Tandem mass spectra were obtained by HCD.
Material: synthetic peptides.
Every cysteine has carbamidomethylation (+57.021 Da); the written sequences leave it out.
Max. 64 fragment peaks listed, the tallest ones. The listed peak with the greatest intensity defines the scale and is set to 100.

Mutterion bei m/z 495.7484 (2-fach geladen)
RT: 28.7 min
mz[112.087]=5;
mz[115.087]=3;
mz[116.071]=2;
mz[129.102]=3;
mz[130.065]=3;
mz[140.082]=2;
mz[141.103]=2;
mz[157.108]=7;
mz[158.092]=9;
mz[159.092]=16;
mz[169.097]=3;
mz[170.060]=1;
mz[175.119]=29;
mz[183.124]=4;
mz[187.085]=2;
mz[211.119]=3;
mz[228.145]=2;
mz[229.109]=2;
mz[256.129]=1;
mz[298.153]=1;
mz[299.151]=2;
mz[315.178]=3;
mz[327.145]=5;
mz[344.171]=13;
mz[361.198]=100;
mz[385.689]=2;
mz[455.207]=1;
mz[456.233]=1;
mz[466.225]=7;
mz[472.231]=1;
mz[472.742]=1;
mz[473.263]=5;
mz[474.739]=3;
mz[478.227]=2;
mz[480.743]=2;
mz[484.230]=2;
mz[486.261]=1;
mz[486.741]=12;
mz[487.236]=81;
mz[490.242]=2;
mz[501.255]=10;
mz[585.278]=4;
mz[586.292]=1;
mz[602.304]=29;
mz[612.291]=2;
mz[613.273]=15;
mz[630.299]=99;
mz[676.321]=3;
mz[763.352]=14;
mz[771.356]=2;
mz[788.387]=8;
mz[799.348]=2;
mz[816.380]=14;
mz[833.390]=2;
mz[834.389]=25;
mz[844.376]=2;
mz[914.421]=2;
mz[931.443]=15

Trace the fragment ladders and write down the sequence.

In neutral form, the 2+ precursor at m/z 495.7484 has a mass of 989.482 Da.

y series, C-terminal end first, starting from the mass of water plus a proton (19.018):
y1 175.119: +156.101 = R
y2 361.198: +186.079 = W
y3 490.242: +129.044 = E
y4 676.321: +186.079 = W
y5 763.352: +87.031 = S
y6 834.389: +71.037 = A
The gap from the last y ion to the whole peptide (MH+) is 156.10, which corresponds to R

Beginning at a proton (1.007), read the b ions from the N-terminus:
b2 228.145: +227.138 = a gap consistent with A + R, or L/I + N, or Q + V
b3 315.178: +87.033 = S
b4 501.255: +186.077 = W
b5 630.299: +129.044 = E
b6 816.380: +186.081 = W
What is left from the last b ion to MH+ less water: 156.10 = R

Match = RASWEWR, mass (calc.) = 989.483 Da.

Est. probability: 99%
Fragment assignments:
y1	175.12
y2	361.20
y3	490.24
y4	676.32
y5	763.35
y6	834.39
b2	228.15
b3	315.18
b4	501.26
b5	630.30
b6	816.38
y1-H2O	157.11
y1-NH3	158.09
y2-NH3	344.17
y3-H2O	472.23
b2-NH3	211.12
b3-NH3	298.15
b4-NH3	484.23
b5-H2O	612.29
b5-NH3	613.27
b6-NH3	799.35
a4	473.26
a5	602.30
a6	788.39
parent-H2O++	486.74
parent-NH3++	487.24
imm. R-NH3	112.09
imm. W	159.09